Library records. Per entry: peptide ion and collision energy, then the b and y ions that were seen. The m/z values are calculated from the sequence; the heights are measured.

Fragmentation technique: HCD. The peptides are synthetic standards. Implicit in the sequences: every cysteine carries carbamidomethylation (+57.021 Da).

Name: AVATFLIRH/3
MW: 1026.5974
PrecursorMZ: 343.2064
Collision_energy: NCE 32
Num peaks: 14
156.077 33 y1
171.113 29 b2
213.135 1 y3 2+
242.150 2 b3
269.677 9 y4 2+
312.178 22 y2
343.211 18 y5 2+
393.735 8 y6 2+
425.262 84 y3
429.253 2 y7 2+
538.346 100 y4
685.414 57 y5
786.462 12 y6
857.499 4 y7

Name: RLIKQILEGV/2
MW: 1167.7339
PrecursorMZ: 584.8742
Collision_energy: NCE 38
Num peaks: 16
118.086 39 y1
175.108 40 y2
270.192 15 b2
304.150 10 y3
320.219 37 b5 2+
376.761 50 b6 2+
383.277 100 b3
417.234 4 y4
433.303 4 b7 2+
511.371 94 b4
526.335 4 b9 2+
639.430 98 b5
752.514 66 b6
865.598 38 b7
994.641 18 b8
1051.662 7 b9

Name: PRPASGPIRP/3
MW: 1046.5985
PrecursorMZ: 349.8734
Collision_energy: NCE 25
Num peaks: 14
211.629 15 b4 2+
241.658 100 y4 2+
254.161 25 b2
255.145 23 b5 2+
270.169 23 y5 2+
272.172 16 y2
349.203 24 y7 2+
385.256 53 y3
422.251 35 b4
475.780 32 y9 2+
482.309 81 y4
509.283 20 b5
539.330 33 y5
566.305 56 b6

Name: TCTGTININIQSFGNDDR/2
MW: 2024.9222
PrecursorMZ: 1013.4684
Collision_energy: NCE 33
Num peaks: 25
175.119 26 y1
262.086 39 b2
290.146 44 y2
363.133 9 b3
405.173 7 y3
420.155 9 b4
519.216 5 y4
521.202 10 b5
576.237 35 y5
634.286 6 b6
723.306 27 y6
748.329 6 b7
810.338 59 y7
861.413 9 b8
938.396 63 y8
975.456 1 b9
1051.480 36 y9
1088.541 3 b10
1165.523 100 y10
1278.607 34 y11
1392.650 70 y12
1505.734 19 y13
1606.782 4 y14
1663.803 8 y15
1764.851 4 y16

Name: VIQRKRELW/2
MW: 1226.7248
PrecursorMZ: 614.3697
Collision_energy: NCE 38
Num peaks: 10
205.097 82 y1
213.160 41 b2
318.181 29 y2
391.261 44 b6 2+
455.783 100 b7 2+
512.325 34 b8 2+
564.835 36 y8 2+
603.325 44 y4
731.420 46 y5
1015.580 26 y7

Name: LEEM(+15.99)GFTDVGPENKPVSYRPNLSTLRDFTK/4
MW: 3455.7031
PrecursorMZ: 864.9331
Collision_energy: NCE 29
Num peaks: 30
147.113 3 y1
243.134 72 b2
372.177 29 b3
395.229 3 y3
510.256 4 y4
519.212 14 b4
632.011 10 y16 3+
712.724 5 y18 3+
723.302 7 b6
788.089 22 y20 3+
807.096 69 y21 3+
840.119 44 y22 3+
849.452 45 y14 2+
859.748 10 b23 3+
878.461 34 y23 3+
912.143 71 y24 3+
939.376 7 b8
947.513 100 y16 2+
961.166 18 y25 3+
980.173 86 y26 3+
1011.560 6 y17 2+
1029.185 40 y27 3+
1068.582 9 y18 2+
1072.199 40 y28 3+
1115.214 9 y29 3+
1181.629 16 y20 2+
1210.140 31 y21 2+
1259.674 10 y22 2+
1317.188 5 y23 2+
1367.712 4 y24 2+

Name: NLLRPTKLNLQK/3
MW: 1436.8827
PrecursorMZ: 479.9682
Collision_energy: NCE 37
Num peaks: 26
138.089 13 y2 2+
147.113 74 y1
228.134 100 b2
275.171 45 y2
308.195 3 y5 2+
341.218 28 b3
388.255 45 y3
412.261 13 b7 2+
422.766 2 y7 2+
468.803 24 b8 2+
471.293 13 y8 2+
497.319 15 b4
502.298 61 y4
525.825 6 b9 2+
549.343 25 y9 2+
582.367 5 b10 2+
605.885 93 y10 2+
615.382 54 y5
662.427 21 y11 2+
695.420 11 b6
743.477 12 y6
823.515 44 b7
844.525 4 y7
936.599 25 b8
941.578 20 y8
1050.642 5 b9

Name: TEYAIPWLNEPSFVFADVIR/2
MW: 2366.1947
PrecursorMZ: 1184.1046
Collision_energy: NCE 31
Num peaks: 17
175.119 35 y1
231.098 51 b2
288.203 9 y2
387.271 23 y3
394.161 76 b3
465.198 80 b4
573.336 9 y5
578.282 7 b5
720.404 13 y6
819.472 5 y7
895.467 19 y15 2+
1053.573 13 y9
1150.625 100 y10
1393.711 35 y12
1506.795 24 y13
1692.874 8 y14
1789.927 86 y15